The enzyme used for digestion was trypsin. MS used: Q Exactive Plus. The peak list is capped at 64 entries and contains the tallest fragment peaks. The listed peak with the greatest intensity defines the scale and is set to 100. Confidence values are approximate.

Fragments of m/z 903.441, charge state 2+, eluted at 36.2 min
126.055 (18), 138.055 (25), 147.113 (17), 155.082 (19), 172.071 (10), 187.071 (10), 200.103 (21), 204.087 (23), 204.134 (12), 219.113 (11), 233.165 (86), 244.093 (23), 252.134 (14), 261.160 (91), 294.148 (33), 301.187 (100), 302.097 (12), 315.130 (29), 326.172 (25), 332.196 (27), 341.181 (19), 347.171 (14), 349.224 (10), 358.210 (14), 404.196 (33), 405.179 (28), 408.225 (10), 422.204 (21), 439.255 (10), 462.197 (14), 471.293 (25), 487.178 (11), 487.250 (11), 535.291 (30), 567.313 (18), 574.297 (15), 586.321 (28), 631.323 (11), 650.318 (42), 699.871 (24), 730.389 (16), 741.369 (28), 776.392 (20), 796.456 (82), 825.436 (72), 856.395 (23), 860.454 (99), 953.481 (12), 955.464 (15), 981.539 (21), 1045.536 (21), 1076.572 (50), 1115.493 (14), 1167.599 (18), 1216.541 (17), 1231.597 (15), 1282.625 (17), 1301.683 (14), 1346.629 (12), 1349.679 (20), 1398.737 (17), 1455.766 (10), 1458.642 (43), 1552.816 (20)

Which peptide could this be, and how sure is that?
IFAQDGEGQPIDIQM(ox)K (firm)

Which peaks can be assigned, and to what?
147.113 y1 +K | 294.148 y2 +M(ox) | 422.204 y3 +Q | 535.291 y4 +I | 650.318 y5 +D | 860.454 y7 +PI | 1045.536 y9 +GQ | 1231.597 y11 +GE | 1346.629 y12 +D | 261.160 b2 +IF | 332.196 b3 +A | 358.210 y3-CH4SO | 404.196 y3-H2O | 405.179 y3-NH3 | 471.293 y4-CH4SO | 586.321 y5-CH4SO | 796.456 y7-CH4SO | 981.539 y9-CH4SO | 1167.599 y11-CH4SO | 1282.625 y12-CH4SO | 233.165 a2 | 244.093 int GEG | 302.097 int DGE | 315.130 int AQD | 326.172 int PID | 347.171 int FAQ | 439.255 int PIDI | 462.197 int FAQD | 567.313 int PIDIQ
Further peaks fit a co-eluting peptide: VGPPGPPGAPGPAGPLGEPGK, charge 2, m/z 903.48; its peaks: 204.134 y2 | 301.187 y3 | 408.225 b5 | 487.250 y5 | 730.389 b9 | 1076.572 y12 | 1301.683 y15 | 1398.737 y16 | 1455.766 y17 | 1552.816 y18